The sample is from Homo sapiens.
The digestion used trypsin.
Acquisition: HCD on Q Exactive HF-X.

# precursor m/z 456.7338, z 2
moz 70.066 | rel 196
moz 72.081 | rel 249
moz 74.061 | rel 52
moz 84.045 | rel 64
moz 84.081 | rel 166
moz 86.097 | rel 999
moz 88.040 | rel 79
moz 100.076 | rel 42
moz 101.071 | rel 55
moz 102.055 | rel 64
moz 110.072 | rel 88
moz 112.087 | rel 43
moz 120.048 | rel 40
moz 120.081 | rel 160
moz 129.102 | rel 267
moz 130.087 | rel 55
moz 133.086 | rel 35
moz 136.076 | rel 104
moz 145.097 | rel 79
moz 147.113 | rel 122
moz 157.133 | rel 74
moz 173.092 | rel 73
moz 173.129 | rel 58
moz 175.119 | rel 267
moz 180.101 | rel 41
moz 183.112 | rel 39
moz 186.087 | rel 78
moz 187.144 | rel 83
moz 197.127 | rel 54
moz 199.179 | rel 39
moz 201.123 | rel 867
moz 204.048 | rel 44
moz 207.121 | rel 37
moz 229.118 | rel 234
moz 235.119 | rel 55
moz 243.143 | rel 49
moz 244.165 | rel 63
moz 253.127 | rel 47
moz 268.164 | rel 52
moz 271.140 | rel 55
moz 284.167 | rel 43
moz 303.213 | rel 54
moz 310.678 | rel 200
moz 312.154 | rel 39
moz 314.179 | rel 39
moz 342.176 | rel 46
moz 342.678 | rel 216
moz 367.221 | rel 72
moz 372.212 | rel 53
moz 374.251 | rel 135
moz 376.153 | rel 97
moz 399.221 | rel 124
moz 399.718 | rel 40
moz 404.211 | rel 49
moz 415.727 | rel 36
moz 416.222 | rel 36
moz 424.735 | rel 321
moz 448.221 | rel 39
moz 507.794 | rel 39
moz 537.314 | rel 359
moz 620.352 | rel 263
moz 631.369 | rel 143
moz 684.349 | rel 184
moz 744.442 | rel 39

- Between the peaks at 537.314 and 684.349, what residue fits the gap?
  With a residue mass of 147.035, methionine (M) with oxidation matches the gap of 147.035.

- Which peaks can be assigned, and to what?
  175.119 y1; 303.213 y2; 537.314 y4; 684.349 y5; 342.678 y5^2; 229.118 b2; 376.153 b3; 620.352 y5-64; 310.678 y5-64^2; 312.154 b3-64; 201.123 a2; 424.735 precursor-64^2; 448.221 precursor-17^2; 72.081 V immonium; 84.081 K-17 immonium; 112.087 R-17 immonium; 120.081 F immonium

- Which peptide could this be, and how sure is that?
  [Acetyl]-VSM[Oxidation]SFKR
Conf.: 0.90
Next best: none found